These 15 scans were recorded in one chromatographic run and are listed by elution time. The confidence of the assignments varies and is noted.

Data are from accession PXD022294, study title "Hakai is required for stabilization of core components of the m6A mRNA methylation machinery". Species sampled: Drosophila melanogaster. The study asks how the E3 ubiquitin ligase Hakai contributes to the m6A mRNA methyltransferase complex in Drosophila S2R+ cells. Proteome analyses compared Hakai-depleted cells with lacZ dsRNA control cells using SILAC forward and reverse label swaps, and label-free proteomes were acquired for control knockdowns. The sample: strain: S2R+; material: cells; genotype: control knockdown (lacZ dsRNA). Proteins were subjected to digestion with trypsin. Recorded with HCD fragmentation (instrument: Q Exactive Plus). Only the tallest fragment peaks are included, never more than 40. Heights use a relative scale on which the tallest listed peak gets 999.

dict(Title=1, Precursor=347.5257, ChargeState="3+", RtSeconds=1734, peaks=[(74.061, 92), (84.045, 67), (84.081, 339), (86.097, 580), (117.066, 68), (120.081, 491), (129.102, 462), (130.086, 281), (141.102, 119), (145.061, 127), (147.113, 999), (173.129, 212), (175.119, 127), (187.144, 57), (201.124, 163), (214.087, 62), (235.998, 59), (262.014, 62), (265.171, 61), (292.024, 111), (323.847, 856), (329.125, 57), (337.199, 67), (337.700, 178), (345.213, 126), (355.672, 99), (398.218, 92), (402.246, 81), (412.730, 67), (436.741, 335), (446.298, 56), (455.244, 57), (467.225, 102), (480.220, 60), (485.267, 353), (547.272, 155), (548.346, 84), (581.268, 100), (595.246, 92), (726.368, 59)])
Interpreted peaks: no ion series assigned
Sequence: unknown

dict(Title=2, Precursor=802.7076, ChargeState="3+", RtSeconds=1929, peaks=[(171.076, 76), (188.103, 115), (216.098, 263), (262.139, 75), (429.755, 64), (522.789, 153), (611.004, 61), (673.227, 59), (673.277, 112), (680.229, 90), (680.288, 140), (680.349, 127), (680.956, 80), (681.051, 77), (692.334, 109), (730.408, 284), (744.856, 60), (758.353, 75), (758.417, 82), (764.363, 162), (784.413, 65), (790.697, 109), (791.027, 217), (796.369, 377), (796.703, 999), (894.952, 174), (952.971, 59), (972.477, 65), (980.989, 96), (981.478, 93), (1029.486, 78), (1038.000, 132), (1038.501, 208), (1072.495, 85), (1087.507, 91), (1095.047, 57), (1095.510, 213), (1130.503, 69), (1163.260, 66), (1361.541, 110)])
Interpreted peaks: 262.139 [y2 +DK] | 730.408 [y7] | 429.755 [y8^2 +K] | 522.789 [y10^2 +GE] | 894.952 [y17^2] | 1038.000 [y20^2 +NGD] | 692.334 [y20^3] | 1095.510 [y21^2 +D] | 764.363 [y22^3 +T] | 216.098 [b2 +NT] | 1361.541 [b13] | 1072.495 [b21^2] | 1029.486 [y20-17^2] | 188.103 [a2] | 796.369 [precursor-18^3] | 796.703 [precursor-17^3] | 1038.501 [y20^2 isotope]
Sequence: NTDNGDGSKVEEDGEKPSVGKDK picked at isotope +1, probability 0.90
Residues the ladder does not order: N4-D6, G7-D13, G14-E15, P17-K21, D22-K23

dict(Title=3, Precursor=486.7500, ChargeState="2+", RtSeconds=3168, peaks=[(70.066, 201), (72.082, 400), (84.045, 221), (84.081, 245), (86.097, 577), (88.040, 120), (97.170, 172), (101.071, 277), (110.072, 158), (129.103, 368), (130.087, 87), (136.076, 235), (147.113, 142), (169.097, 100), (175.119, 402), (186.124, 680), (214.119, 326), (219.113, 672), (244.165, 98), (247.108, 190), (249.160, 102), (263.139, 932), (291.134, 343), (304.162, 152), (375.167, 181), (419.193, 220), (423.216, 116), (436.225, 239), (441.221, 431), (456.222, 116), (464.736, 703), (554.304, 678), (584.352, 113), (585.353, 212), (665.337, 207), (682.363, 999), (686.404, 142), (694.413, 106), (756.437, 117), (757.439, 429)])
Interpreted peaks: 175.119 [y1 +R] | 304.162 [y2 +E] | 441.221 [y3 +H] | 554.304 [y4 +I] | 682.363 [y5 +Q] | 423.216 [y6^2 +Y] | 291.134 [b2 +[Delta:H(2)C(2)]-TY] | 419.193 [b3 +Q] | 665.337 [y5-17] | 263.139 [a2] | 84.045 [imm E-18] | 86.097 [imm L/I] | 101.071 [imm Q] | 110.072 [imm H] | 136.076 [imm Y]
Sequence: [Delta:H(2)C(2)]-TYQIHER, probability 0.75

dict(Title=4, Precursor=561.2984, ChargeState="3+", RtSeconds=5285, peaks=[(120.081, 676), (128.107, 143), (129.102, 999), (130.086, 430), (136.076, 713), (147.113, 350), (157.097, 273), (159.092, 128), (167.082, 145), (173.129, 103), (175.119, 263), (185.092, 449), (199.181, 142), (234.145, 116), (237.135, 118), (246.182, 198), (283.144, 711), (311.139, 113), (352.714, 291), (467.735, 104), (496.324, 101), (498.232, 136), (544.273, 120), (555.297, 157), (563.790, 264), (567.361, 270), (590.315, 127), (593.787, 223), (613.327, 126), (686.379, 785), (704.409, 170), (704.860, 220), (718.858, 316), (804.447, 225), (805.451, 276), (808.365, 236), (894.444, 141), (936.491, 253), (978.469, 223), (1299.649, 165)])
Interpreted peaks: 147.113 [y1 +K] | 246.182 [y2 +V] | 496.324 [y4 +IH] | 567.361 [y5 +A] | 352.714 [y6^2 +H] | 686.379 [y12^2] | 311.139 [b2 +FY] | 808.365 [b6] | 978.469 [b8 +GI] | 593.787 [b10^2 +HA] | 1299.649 [b11 +I] | 718.858 [b12^2 +H] | 129.102 [y1-18] | 130.086 [y1-17] | 283.144 [a2] | 555.297 [precursor-18^3] | 237.135 [internal-HV] | 498.232 [internal-PREN[Deamidated]] | 120.081 [imm F] | 136.076 [imm Y]
Sequence: FYPREN[Deamidated]GIHAIHVK, probability 0.90
Mass error: -0.2 ppm; Residues the ladder does not order: F1-Y2, P3-N6, G7-I8

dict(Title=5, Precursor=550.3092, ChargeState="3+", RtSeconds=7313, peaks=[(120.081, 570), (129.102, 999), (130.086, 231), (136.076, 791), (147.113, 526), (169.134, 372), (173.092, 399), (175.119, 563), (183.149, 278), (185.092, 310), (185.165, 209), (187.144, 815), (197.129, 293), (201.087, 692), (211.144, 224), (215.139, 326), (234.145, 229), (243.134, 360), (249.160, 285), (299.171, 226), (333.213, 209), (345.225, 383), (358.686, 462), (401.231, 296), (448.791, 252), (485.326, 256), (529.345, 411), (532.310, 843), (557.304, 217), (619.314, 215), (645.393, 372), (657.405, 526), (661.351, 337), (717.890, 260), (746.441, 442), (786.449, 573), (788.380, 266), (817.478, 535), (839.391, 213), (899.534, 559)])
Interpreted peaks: 147.113 [y1 +K] | 234.145 [y2 +S] | 532.310 [y5 +GQL] | 645.393 [y6 +I] | 746.441 [y7 +T] | 817.478 [y8 +A] | 215.139 [b2 +TL] | 619.314 [b5 +KM[Oxidation]E] | 358.686 [b6^2 +P] | 129.102 [y1-18] | 130.086 [y1-17] | 197.129 [b2-18] | 187.144 [a2] | 299.171 [internal-IGQ]
Sequence: TLKM[Oxidation]EPLATIGQLSK picked at isotope +3, probability 0.90
Residues the ladder does not order: T1-L2, K3-E5, G11-L13

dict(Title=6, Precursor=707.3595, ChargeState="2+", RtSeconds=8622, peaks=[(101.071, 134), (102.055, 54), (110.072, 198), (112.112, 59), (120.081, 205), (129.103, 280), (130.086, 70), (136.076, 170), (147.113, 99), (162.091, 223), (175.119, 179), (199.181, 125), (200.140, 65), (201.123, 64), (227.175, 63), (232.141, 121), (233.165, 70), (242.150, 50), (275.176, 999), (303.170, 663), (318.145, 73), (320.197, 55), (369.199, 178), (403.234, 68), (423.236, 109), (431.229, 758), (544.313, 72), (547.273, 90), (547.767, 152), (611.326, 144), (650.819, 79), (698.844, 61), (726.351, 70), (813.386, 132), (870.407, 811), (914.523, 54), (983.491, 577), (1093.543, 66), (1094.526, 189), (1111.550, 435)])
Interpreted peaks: 175.119 [y1 +R] | 232.141 [y2 +G] | 369.199 [y3 +H] | 611.326 [y5 +LE] | 726.351 [y6 +D] | 813.386 [y7 +S] | 870.407 [y8 +G] | 983.491 [y9 +L] | 1111.550 [y10 +Q] | 303.170 [b2 +[Delta:H(2)C(2)]-LY] | 431.229 [b3 +Q] | 544.313 [b4 +L] | 1093.543 [y10-18] | 1094.526 [y10-17] | 547.273 [y10-18^2] | 547.767 [y10-17^2] | 112.112 [a1] | 275.176 [a2] | 403.234 [a3] | 698.844 [precursor-17^2] | 242.150 [internal-QL] | 101.071 [imm Q] | 102.055 [imm E] | 110.072 [imm H] | 136.076 [imm Y]
Sequence: [Delta:H(2)C(2)]-LYQLGSDLEHGR, probability 0.25

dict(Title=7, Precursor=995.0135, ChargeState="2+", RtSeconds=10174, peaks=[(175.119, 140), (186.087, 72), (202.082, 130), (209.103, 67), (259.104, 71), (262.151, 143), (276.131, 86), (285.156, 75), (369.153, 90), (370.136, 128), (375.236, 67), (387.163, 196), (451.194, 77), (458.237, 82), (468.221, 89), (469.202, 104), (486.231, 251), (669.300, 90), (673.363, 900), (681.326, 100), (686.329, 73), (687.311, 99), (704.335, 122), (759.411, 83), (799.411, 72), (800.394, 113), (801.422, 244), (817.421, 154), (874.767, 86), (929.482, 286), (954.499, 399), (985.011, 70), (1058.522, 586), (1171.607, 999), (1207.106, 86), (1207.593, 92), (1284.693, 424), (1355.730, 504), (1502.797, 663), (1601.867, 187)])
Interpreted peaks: 175.119 [y1 +R] | 262.151 [y2 +S] | 375.236 [y3 +L] | 673.363 [y6 +PSN] | 801.422 [y7 +Q] | 929.482 [y8 +Q] | 1058.522 [y9 +E] | 1171.607 [y10 +L] | 1284.693 [y11 +I] | 1355.730 [y12 +A] | 1502.797 [y13 +F] | 1601.867 [y14 +V] | 202.082 [b2 +SN] | 259.104 [b3 +G] | 387.163 [b4 +Q] | 486.231 [b5 +V] | 704.335 [b7 +FA] | 817.421 [b8 +I] | 369.153 [b4-18] | 370.136 [b4-17] | 468.221 [b5-18] | 469.202 [b5-17] | 686.329 [b7-18] | 687.311 [b7-17] | 799.411 [b8-18] | 800.394 [b8-17] | 458.237 [a5] | 186.087 [internal-GQ] | 285.156 [internal-GQV]
Sequence: SNGQVFAILEQQPSNLSR picked at isotope +1, probability 0.99
Residues the ladder does not order: S1-N2, P13-N15

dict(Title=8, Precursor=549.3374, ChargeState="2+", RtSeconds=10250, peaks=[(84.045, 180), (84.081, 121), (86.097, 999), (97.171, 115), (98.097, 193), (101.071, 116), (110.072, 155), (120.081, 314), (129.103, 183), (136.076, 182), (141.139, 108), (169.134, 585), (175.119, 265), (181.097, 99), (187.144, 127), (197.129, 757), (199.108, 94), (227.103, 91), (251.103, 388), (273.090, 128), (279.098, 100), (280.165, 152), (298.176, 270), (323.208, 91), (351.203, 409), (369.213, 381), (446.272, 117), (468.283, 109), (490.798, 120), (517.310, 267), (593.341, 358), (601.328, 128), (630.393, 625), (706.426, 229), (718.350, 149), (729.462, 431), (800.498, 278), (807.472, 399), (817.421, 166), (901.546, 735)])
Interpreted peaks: 175.119 [y1 +R] | 517.310 [y5] | 630.393 [y6 +L] | 729.462 [y7 +V] | 800.498 [y8 +A] | 901.546 [y9 +T] | 197.129 [b2 +[Delta:H(2)C(2)]-VA] | 298.176 [b3 +T] | 369.213 [b4 +A] | 468.283 [b5 +V] | 280.165 [b3-18] | 351.203 [b4-18] | 98.097 [a1] | 169.134 [a2] | 86.097 [imm L/I]
Sequence: [Delta:H(2)C(2)]-VATAVLSIAAR, probability 0.85
Mass error: -0.2 ppm; Residues the ladder does not order: V1-A2, S7-A10

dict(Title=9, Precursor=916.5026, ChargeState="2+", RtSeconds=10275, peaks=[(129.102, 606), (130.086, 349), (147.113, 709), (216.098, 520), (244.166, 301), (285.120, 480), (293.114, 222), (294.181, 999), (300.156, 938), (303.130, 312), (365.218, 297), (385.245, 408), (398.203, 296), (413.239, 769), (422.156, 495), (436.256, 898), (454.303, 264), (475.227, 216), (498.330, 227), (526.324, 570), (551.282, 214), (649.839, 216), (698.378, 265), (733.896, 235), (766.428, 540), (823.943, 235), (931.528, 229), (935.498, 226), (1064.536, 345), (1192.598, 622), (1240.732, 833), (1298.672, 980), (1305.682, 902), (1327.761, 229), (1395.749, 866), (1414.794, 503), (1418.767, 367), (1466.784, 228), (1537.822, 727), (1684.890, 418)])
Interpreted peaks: 147.113 [y1 +K] | 294.181 [y2 +F] | 365.218 [y3 +A] | 436.256 [y4 +A] | 551.282 [y5 +D] | 935.498 [y8 +ERV] | 1064.536 [y9 +E] | 1192.598 [y10 +Q] | 1305.682 [y11 +L] | 1418.767 [y12 +L] | 766.428 [y13^2 +L] | 823.943 [y14^2 +D] | 300.156 [b3 +LAD] | 413.239 [b4 +L] | 526.324 [b5 +L] | 1395.749 [b12] | 698.378 [b12^2] | 1466.784 [b13 +A] | 733.896 [b13^2] | 1537.822 [b14 +A] | 1684.890 [b15 +F] | 129.102 [y1-18] | 130.086 [y1-17] | 385.245 [a4] | 498.330 [a5]
Sequence: LADLLLQEERVDAAFK picked at isotope +1, probability 0.99
Residues the ladder does not order: L1-A2, E9-V11

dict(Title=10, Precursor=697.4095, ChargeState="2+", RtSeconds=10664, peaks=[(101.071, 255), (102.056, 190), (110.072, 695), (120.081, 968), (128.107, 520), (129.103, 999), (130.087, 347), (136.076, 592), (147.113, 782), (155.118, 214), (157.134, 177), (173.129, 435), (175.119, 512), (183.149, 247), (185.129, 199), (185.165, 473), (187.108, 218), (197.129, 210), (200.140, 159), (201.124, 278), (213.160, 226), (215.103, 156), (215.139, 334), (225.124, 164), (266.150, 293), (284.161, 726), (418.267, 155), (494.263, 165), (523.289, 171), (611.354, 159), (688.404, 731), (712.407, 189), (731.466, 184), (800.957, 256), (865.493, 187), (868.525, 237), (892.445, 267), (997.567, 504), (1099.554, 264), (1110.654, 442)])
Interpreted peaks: 147.113 [y1 +K] | 418.267 [y4 +SAI] | 731.466 [y7 +TVI] | 868.525 [y8 +H] | 997.567 [y9 +E] | 1110.654 [y10 +I] | 284.161 [b2 +[Acetyl]-LQ] | 129.103 [y1-18] | 130.087 [y1-17] | 266.150 [b2-18] | 523.289 [b9-18^2] | 128.107 [a1] | 688.404 [precursor-18^2] | 157.134 [internal-AI-28] | 173.129 [internal-TV-28] | 185.129 [internal-AI] | 185.165 [internal-VI-28] | 201.124 [internal-TV] | 213.160 [internal-VI] | 101.071 [imm Q] | 102.056 [imm E] | 110.072 [imm H]
Sequence: [Acetyl]-LQIEHTVISAIK, probability 0.80

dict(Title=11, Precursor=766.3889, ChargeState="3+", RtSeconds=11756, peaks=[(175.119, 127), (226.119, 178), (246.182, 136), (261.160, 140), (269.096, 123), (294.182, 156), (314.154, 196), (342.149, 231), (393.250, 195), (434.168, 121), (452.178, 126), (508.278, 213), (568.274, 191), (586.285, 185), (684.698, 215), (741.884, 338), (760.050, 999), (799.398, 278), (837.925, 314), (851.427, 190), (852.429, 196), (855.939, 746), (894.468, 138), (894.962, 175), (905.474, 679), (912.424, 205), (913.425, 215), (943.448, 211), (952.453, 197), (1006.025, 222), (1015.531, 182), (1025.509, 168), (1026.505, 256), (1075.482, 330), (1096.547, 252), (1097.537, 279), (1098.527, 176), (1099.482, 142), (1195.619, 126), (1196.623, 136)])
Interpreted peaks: 246.182 [y2 +VK] | 393.250 [y3 +F] | 508.278 [y4 +D] | 741.884 [y12^2] | 799.398 [y13^2 +D] | 855.939 [y14^2 +I] | 905.474 [y15^2 +V] | 684.698 [y17^3 +NK] | 586.285 [b5] | 952.453 [b16^2] | 568.274 [b5-18] | 943.448 [b8-18] | 760.050 [precursor-18^3]
Sequence: EDNKVIDFNLDRTLDDFVK picked at isotope +1, probability 0.90
Residues the ladder does not order: E1-D2, N3-K4, F8-D15, V18-K19

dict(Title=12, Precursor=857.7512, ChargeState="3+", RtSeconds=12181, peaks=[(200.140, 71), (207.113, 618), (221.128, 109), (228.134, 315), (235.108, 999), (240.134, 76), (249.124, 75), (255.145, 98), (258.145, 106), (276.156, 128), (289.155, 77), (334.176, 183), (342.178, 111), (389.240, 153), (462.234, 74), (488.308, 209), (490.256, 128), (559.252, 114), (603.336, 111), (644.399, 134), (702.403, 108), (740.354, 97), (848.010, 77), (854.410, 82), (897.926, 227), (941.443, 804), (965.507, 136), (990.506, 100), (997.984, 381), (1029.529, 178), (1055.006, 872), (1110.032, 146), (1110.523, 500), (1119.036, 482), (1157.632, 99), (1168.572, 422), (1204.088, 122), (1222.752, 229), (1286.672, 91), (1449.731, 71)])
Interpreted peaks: 276.156 [y2 +EK] | 389.240 [y3 +L] | 488.308 [y4 +V] | 603.336 [y5 +D] | 702.403 [y6 +V] | 1029.529 [y8 +C[Nethylmaleimide]V] | 1157.632 [y9 +K] | 1286.672 [y10 +E] | 1449.731 [y11 +Y] | 854.410 [y13^2 +EE] | 897.926 [y14^2 +S] | 941.443 [y15^2 +S] | 997.984 [y16^2 +L] | 1055.006 [y17^2 +N] | 1119.036 [y18^2 +Q] | 1168.572 [y19^2 +V] | 1204.088 [y20^2 +A] | 235.108 [b2 +YA] | 334.176 [b3 +V] | 462.234 [b4 +Q] | 258.145 [y2-18] | 1110.032 [y18-18^2] | 1110.523 [y18-17^2] | 559.252 [b5-17] | 207.113 [a2] | 200.140 [internal-VQ-28] | 228.134 [internal-VQ] | 342.178 [internal-VQN]
Sequence: YAVQNLSSEEYEKC[Nethylmaleimide]VVDVLEK picked at isotope +1, probability 0.99
Residues the ladder does not order: C14-V15, E20-K21

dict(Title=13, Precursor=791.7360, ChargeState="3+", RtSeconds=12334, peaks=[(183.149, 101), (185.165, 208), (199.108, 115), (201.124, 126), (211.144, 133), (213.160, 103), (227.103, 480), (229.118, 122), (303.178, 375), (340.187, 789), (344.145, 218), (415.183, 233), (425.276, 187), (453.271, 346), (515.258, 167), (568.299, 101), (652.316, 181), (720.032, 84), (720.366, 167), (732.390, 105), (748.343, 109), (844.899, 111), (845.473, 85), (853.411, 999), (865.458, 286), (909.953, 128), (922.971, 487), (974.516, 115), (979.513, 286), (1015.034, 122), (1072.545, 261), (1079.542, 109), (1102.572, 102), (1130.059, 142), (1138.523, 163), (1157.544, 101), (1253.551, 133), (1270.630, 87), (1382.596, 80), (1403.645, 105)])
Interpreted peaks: 732.390 [y6] | 845.473 [y7 +L] | 974.516 [y8 +E] | 1102.572 [y9 +Q] | 865.458 [y15^2] | 922.971 [y16^2 +D] | 979.513 [y17^2 +I] | 1015.034 [y18^2 +A] | 1072.545 [y19^2 +D] | 1130.059 [y20^2 +D] | 229.118 [b2 +LD] | 344.145 [b3 +D] | 415.183 [b4 +A] | 1157.544 [b11] | 1270.630 [b12 +I] | 201.124 [a2]
Sequence: LDDAIDGTREAIQELQQTVEK picked at isotope +1, probability 0.99
Residues the ladder does not order: G7-A11, Q16-K21

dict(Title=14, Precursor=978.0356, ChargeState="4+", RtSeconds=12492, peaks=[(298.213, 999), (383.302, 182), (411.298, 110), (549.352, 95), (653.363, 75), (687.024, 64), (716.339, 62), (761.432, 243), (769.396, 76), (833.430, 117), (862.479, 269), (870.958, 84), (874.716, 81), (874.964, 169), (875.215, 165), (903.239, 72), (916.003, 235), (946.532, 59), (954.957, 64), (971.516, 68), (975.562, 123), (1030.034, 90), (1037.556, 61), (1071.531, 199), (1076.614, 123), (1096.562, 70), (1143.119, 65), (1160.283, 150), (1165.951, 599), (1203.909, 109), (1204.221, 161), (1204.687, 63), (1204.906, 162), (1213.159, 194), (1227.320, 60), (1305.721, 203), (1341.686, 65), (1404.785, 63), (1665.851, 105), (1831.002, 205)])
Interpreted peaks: 549.352 [y4] | 761.432 [y6 +PD] | 862.479 [y7 +T] | 975.562 [y8 +I] | 1076.614 [y9 +T] | 1305.721 [y11 +TQ] | 653.363 [y11^2] | 1404.785 [y12 +V] | 1831.002 [y16] | 916.003 [y16^2] | 1213.159 [y21^2] | 1165.951 [y31^3] | 1227.320 [y33^3 +AL] | 298.213 [b3 +LLA] | 411.298 [b4 +L] | 971.516 [y17-17^2] | 383.302 [a4]
Sequence: LLALPANTESTKLEPQQLQPTDLVTQTITPDFKVR picked at isotope +3, probability 0.55; LLALPAN[Deamidated]TESTKLEPQQLQPTDLVTQTITPDFKVR picked at isotope +2, probability 0.35

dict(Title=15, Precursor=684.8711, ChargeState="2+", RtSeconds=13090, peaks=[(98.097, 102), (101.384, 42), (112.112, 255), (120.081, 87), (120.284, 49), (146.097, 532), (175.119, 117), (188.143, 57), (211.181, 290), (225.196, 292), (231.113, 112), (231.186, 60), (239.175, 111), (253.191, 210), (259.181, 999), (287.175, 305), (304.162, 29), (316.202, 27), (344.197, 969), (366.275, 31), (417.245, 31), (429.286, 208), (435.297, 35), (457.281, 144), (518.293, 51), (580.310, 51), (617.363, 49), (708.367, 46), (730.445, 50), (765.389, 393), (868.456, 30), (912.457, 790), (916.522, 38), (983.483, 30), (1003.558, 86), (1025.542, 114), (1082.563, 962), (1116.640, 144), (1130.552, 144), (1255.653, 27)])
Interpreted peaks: 175.119 [y1 +R] | 304.162 [y2 +E] | 417.245 [y3 +L] | 580.310 [y4 +Y] | 708.367 [y5 +Q] | 765.389 [y6 +G] | 912.457 [y7 +F] | 1025.542 [y8 +I] | 1082.563 [y9 +G] | 287.175 [b2 +[Delta:H(2)C(2)]-IF] | 344.197 [b3 +G] | 457.281 [b4 +I] | 112.112 [a1] | 259.181 [a2] | 316.202 [a3] | 429.286 [a4] | 120.081 [imm F]
Sequence: [Delta:H(2)C(2)]-IFGIFGQYLER, probability 0.80